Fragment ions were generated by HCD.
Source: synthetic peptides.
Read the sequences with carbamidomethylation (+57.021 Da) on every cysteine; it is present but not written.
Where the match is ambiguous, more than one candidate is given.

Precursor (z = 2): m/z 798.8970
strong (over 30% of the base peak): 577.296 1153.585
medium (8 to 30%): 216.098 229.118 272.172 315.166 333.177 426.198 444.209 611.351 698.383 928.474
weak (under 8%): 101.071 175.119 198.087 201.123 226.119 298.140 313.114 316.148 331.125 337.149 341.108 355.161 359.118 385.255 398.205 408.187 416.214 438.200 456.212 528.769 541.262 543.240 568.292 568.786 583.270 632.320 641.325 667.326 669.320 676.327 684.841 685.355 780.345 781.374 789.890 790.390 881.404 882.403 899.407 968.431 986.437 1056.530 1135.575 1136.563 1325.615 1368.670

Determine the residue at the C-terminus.
R (arginine).

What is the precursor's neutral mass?
Taking the proton mass 1.00728 off the m/z and then multiplying by 2 gives 1595.779 Da.

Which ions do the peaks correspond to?
mz,ion
101.071,imm. Q
175.119,y1
198.087,int(SQ-H2O)
201.123,a2
216.098,int(SQ)
226.119,int(QP)
229.118,b2
272.172,y2
298.140,b3-H2O
313.114,int(DSQ-H2O)
316.148,b3
331.125,int(DSQ)
337.149,int(PQE-H2O)
355.161,int(PQE)
385.255,y3
416.214,a4
426.198,b4-H2O
444.209,b4
456.212,int(PQET)
528.769,y9++
541.262,b5
543.240,int(PQETS)
568.292,y10-H2O++
568.786,y10-NH3++
577.296,y10++
611.351,y5
632.320,y11-H2O++
641.325,y11++
669.320,b6
676.327,y12-NH3++
684.841,y12++
698.383,y6
780.345,b7-H2O
789.890,p-H2O++
790.390,p-NH3++
881.404,b8-H2O
882.403,b8-H2O 13C
899.407,b8
928.474,y8
968.431,b9-H2O
986.437,b9
1056.530,y9
1135.575,y10-H2O
1136.563,y10-NH3
1153.585,y10
1325.615,b12
1368.670,y12

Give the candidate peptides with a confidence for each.
LDSQPQETSPELPR
Confidence: 99%